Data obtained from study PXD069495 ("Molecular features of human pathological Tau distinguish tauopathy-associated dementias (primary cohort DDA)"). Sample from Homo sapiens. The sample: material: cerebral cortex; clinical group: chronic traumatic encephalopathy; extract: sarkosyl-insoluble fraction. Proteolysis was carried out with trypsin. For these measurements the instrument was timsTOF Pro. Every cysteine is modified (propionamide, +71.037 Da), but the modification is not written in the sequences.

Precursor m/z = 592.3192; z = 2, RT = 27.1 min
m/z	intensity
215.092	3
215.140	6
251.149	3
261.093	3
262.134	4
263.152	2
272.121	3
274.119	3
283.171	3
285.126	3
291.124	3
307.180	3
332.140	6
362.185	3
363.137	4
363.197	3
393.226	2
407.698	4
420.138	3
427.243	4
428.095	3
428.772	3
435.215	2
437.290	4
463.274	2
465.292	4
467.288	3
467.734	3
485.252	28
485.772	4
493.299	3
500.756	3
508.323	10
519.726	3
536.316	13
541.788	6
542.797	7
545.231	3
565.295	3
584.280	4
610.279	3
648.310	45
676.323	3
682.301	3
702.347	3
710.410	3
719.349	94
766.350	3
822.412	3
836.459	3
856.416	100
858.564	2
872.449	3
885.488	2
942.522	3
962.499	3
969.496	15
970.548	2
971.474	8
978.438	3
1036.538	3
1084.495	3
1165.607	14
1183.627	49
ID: TLLHAAEVCR
Conf.: 99%
PTMs: only the fixed ones | Chemical formula: C50H86N16O15S | Monoisotopic mass: 1182.6179 Da | Matched intensity: 69% | Backbone bonds with an ion: 5 of 9 | Protein: F-box only protein 41 (FBXO41, Q8TF61) | Protein positions: 568-577 | Organism: Homo sapiens | Precursor neutral mass: 1182.624 Da | Residues the ladder does not order: A6-R10
Matched peaks:
mz,ion
648.310,y5
719.349,y6
856.416,y7
969.496,y8
485.252,y8^2
541.788,y9^2
215.140,b2
536.316,b5
332.140,y2-17
508.323,a5
1183.627,p
251.149,int. LH
393.226,int. LHAA